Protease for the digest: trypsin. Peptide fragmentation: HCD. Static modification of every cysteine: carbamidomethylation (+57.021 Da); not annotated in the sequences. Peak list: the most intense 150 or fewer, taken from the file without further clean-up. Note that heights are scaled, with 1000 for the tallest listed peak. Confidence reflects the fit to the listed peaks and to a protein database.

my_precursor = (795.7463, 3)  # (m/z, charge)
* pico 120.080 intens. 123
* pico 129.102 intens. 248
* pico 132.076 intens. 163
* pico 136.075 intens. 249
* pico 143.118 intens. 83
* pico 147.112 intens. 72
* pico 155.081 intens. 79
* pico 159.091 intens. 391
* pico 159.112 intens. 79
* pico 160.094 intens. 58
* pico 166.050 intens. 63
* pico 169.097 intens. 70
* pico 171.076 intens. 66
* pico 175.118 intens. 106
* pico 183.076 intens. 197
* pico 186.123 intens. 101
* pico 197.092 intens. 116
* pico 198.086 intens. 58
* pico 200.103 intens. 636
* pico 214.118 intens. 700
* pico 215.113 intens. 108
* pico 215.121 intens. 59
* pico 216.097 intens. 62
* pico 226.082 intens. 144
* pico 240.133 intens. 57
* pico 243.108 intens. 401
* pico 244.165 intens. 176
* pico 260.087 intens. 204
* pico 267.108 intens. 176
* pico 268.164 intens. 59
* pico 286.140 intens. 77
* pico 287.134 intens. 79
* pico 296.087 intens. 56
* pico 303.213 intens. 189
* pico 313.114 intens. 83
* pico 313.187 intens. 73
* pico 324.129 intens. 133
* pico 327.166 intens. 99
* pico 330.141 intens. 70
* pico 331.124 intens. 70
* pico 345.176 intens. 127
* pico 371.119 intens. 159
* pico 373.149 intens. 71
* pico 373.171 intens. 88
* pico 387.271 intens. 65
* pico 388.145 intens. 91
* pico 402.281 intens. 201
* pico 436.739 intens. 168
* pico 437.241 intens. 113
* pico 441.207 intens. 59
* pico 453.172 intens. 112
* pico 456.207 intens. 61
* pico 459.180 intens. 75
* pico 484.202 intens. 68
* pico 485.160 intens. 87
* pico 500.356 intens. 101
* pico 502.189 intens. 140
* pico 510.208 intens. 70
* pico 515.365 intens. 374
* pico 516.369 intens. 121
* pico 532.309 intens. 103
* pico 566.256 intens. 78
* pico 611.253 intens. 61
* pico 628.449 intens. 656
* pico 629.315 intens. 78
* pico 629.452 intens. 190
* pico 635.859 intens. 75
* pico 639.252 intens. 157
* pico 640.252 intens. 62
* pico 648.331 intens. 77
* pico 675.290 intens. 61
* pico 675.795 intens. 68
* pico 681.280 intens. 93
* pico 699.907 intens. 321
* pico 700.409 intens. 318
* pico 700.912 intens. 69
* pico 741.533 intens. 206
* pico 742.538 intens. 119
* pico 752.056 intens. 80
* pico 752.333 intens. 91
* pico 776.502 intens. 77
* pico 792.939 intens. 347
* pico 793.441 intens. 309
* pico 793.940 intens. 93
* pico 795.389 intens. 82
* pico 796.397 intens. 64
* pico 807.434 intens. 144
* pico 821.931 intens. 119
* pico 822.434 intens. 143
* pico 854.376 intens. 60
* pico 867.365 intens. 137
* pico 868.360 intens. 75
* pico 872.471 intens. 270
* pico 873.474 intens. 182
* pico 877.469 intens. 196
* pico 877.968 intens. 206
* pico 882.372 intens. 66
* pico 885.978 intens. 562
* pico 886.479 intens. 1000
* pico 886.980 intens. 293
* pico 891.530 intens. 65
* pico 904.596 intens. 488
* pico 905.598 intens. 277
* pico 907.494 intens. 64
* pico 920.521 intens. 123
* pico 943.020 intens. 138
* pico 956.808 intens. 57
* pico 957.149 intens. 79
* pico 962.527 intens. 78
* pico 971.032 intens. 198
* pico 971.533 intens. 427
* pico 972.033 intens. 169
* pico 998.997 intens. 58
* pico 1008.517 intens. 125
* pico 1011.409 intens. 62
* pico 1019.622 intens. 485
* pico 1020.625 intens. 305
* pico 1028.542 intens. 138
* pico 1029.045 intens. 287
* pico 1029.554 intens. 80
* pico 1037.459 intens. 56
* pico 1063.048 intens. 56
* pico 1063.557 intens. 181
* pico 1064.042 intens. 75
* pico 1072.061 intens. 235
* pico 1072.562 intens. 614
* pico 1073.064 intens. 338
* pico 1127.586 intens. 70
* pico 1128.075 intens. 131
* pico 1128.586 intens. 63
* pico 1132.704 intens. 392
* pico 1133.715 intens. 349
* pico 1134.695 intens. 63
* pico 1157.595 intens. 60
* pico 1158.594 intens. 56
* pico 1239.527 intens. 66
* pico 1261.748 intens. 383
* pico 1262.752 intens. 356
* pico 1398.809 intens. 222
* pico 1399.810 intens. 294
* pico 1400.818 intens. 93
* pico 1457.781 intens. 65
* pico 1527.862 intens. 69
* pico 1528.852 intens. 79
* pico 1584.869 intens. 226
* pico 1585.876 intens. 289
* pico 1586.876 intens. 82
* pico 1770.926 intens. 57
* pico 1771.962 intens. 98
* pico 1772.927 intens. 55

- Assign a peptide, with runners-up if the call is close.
  [+43.0058]-AQSDGIWGEHEIDYILLVRK
Conf.: 99%

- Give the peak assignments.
  129.102 y1-H2O | 136.075 immonium Y | 147.112 y1 | 159.091 immonium W | 160.094 immonium W isotope | 198.086 int(QS-H2O) | 215.113 a2 | 216.097 int(QS) | 226.082 b2-NH3 | 243.108 b2 | 260.087 int(SDG) | 267.108 int(EH) | 286.140 int(DGI) | 303.213 y2 | 313.114 b3-NH3 | 324.129 int(GEH) | 330.141 b3 | 331.124 int(QSD) | 373.149 int(WGE) | 373.171 int(SDGI) | 388.145 int(QSDG) | 402.281 y3 | 453.172 int(GEHE) | 485.160 b5-NH3 | 502.189 b5 | 510.208 int(WGEH) | 515.365 y4 | 516.369 y4 isotope | 628.449 y5 | 629.452 y5 isotope | 675.290 b12-NH3^2+ | 675.795 b12-NH3^2+ isotope | 699.907 y11^2+ | 700.409 y11^2+ isotope | 700.912 y11^2+ 2nd isotope | 741.533 y6 | 742.538 y6 isotope | 792.939 y13^2+ | 793.441 y13^2+ isotope | 793.940 y13^2+ 2nd isotope | 877.469 y14-NH3^2+ | 877.968 y14-NH3^2+ isotope | 885.978 y14^2+ | 886.479 y14^2+ isotope | 886.980 y14^2+ 2nd isotope | 904.596 y7 | 905.598 y7 isotope | 971.032 y16^2+ | 971.533 y16^2+ isotope | 972.033 y16^2+ 2nd isotope | 1019.622 y8 | 1020.625 y8 isotope | 1028.542 y17^2+ | 1029.045 y17^2+ isotope | 1029.554 y17^2+ 2nd isotope | 1063.048 y18-H2O^2+ | 1063.557 y18-NH3^2+ | 1072.061 y18^2+ | 1127.586 y19-NH3^2+ | 1132.704 y9 | 1133.715 y9 isotope | 1261.748 y10 | 1262.752 y10 isotope | 1398.809 y11 | 1399.810 y11 isotope | 1400.818 y11 2nd isotope | 1527.862 y12 | 1528.852 y12 isotope | 1584.869 y13 | 1585.876 y13 isotope | 1586.876 y13 2nd isotope

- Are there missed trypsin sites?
  Cleavage was missed after R19, for a total of 1.

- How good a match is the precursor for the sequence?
  Expected m/z 795.7448; deviation +1.9 ppm.

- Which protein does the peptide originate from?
  Isopentenyl-diphosphate Delta-isomerase 1 (IDI1, Q13907), residues 138 to 157.